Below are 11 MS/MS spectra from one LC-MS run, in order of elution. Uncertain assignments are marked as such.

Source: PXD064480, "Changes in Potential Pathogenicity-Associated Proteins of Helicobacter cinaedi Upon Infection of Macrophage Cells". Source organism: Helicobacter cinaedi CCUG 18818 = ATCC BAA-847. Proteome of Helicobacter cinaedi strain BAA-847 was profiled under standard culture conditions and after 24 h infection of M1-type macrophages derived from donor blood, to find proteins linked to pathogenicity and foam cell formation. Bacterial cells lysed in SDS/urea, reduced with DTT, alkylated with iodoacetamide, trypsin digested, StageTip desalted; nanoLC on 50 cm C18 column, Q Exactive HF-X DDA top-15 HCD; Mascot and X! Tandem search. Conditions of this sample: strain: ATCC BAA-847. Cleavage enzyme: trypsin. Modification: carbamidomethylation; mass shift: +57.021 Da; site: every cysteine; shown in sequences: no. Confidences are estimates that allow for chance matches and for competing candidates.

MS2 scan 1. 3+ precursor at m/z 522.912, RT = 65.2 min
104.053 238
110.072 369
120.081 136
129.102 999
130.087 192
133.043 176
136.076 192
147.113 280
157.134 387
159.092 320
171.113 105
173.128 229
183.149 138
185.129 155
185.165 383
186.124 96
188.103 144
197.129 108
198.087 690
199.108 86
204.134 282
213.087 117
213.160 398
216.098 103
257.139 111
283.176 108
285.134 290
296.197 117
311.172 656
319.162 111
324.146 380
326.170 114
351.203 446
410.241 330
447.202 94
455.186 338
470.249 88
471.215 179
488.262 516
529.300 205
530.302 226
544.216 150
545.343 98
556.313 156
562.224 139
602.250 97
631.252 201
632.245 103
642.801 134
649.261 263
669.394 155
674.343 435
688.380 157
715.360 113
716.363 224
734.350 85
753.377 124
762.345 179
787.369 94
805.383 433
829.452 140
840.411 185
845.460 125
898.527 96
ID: unknown

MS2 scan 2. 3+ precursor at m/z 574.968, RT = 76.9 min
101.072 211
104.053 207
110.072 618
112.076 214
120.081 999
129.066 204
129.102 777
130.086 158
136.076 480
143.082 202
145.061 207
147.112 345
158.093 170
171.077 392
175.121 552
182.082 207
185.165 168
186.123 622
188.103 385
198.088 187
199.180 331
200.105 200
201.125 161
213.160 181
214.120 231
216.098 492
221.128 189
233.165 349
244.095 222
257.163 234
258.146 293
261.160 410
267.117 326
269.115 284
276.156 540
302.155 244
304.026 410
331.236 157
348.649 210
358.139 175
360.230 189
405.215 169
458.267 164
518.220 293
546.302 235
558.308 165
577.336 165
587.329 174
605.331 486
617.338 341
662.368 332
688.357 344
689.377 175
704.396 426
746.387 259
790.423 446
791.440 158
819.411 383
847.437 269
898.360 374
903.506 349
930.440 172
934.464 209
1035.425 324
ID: KESLFVAQMNENLAK via the M+1 peak
Estimated probability: 90%
Elemental formula: C75H124N20O24S | Matched intensity: 33% | Bond coverage: 9 of 14 | Residues the ladder does not order: K1-E2, A7-Q8, N10-N12, L13-A14
Assigned peaks: 147.112 [y1], 331.236 [y3], 688.357 [y6], 819.411 [y7], 689.377 [y12++], 258.146 [b2], 458.267 [b4], 605.331 [b5], 704.396 [b6], 903.506 [b8], 129.102 [y1-H2O], 130.086 [y1-NH3], 201.125 [y2-NH3], 930.440 [y8-NH3], 587.329 [b5-H2O], 577.336 [a5], 358.139 [int. NEN], 360.230 [int. LFV], 101.072 [Imm-Q], 104.053 [Imm-M], 120.081 [Imm-F]

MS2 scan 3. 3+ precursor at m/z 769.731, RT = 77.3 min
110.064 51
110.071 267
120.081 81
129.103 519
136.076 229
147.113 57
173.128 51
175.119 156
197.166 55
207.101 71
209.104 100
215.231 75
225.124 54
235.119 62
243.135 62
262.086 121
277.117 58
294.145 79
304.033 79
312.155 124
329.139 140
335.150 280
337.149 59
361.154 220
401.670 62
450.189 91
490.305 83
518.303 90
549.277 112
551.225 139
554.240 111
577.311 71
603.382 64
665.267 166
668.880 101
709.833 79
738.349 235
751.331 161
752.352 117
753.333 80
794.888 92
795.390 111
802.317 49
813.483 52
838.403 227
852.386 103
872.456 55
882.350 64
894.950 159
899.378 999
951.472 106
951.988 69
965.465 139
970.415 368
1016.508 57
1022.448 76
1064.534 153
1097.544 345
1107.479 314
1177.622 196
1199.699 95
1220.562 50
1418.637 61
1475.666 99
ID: no peptide assigned

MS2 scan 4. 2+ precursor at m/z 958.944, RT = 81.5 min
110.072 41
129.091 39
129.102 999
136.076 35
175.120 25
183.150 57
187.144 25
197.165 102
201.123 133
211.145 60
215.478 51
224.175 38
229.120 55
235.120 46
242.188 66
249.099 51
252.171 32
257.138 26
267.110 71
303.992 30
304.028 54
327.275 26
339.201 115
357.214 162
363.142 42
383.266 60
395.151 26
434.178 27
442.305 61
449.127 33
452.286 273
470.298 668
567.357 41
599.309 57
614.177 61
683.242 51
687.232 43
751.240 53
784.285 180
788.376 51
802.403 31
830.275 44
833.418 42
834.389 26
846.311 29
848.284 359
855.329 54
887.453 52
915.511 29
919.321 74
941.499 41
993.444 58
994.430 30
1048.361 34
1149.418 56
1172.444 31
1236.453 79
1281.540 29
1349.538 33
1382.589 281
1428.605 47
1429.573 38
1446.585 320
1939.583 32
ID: none found

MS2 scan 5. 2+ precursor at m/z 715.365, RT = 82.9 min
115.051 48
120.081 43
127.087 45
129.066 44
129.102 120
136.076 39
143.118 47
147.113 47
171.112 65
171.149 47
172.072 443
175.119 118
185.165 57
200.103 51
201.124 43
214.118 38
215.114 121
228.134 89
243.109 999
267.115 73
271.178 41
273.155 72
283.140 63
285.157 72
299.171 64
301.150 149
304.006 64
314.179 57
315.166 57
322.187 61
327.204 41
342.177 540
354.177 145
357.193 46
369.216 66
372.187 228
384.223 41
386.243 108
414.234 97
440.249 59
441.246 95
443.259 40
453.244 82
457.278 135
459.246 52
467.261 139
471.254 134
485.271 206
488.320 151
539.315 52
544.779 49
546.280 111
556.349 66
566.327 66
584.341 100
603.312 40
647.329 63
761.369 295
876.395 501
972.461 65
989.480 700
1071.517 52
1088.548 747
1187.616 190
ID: no reliable match

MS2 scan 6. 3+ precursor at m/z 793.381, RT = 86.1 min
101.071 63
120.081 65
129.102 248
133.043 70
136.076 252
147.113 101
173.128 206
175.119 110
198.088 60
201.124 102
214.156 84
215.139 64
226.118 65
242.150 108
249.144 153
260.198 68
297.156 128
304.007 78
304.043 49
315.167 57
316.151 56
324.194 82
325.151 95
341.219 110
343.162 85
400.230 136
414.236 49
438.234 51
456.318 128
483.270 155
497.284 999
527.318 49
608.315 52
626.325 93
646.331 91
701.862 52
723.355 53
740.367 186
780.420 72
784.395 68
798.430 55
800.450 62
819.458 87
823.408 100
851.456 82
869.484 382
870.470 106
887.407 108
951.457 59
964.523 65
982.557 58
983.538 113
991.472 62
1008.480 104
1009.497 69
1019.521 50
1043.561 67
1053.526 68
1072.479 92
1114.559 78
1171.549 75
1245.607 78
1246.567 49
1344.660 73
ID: no reliable match

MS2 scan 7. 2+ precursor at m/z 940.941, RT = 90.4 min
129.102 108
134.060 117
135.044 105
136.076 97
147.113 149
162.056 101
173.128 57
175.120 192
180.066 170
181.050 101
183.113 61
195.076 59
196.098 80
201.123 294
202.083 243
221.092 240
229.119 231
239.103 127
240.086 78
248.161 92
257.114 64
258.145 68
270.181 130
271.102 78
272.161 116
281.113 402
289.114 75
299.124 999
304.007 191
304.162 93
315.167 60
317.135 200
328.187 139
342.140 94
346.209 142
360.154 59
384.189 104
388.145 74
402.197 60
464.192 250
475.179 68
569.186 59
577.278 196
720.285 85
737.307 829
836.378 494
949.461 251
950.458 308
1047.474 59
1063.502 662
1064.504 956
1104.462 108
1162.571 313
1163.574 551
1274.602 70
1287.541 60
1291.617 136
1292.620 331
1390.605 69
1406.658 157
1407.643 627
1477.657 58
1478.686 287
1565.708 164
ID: no confident match

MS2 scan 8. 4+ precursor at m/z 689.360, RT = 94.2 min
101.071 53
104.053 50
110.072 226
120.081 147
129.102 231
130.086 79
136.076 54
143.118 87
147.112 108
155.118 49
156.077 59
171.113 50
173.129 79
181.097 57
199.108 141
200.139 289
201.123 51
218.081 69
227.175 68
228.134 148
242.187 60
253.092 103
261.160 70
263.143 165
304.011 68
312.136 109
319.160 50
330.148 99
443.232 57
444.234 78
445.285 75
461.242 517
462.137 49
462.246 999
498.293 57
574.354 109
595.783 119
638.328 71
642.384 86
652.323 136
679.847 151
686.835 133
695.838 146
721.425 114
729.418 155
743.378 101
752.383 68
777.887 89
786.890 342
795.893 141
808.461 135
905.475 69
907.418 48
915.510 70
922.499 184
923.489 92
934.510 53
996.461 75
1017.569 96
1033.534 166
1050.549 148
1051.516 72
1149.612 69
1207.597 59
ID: no peptide assigned

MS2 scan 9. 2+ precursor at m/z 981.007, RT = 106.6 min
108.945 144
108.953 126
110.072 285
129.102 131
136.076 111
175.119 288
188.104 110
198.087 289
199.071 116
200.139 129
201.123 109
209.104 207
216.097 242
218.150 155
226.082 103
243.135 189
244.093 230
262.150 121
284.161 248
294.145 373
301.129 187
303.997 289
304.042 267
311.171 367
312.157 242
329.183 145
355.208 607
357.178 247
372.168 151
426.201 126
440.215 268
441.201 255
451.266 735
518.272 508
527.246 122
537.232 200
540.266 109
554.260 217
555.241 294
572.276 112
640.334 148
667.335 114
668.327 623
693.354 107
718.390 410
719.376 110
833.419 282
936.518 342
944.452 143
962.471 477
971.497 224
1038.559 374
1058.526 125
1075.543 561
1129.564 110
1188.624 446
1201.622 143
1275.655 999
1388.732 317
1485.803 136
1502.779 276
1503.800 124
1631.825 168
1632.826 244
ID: no peptide assigned

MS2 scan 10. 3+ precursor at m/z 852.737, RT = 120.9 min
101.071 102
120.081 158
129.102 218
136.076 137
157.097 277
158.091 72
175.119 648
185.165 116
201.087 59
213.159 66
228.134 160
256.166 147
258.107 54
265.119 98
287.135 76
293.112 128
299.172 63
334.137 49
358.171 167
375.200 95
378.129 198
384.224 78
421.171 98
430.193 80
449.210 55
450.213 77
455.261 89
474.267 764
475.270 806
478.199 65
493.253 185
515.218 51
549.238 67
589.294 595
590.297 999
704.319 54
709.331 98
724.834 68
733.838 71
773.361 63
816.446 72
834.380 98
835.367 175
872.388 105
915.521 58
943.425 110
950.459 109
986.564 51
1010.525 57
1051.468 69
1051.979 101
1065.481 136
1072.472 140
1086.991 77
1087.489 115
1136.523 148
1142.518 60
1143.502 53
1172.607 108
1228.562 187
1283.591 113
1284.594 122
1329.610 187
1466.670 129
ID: no peptide assigned

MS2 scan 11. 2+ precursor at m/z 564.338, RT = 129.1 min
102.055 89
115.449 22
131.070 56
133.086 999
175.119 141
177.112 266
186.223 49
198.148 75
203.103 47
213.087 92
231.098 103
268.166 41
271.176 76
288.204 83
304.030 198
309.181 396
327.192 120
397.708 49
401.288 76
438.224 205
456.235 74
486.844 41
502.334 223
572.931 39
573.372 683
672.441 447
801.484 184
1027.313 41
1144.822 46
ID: [+42.0106]-SEILEILLR
Estimated probability: 50%
Assigned peaks: 175.119 [y1], 288.204 [y2], 401.288 [y3], 271.176 [y2-NH3], 102.055 [a1], 231.098 [a2]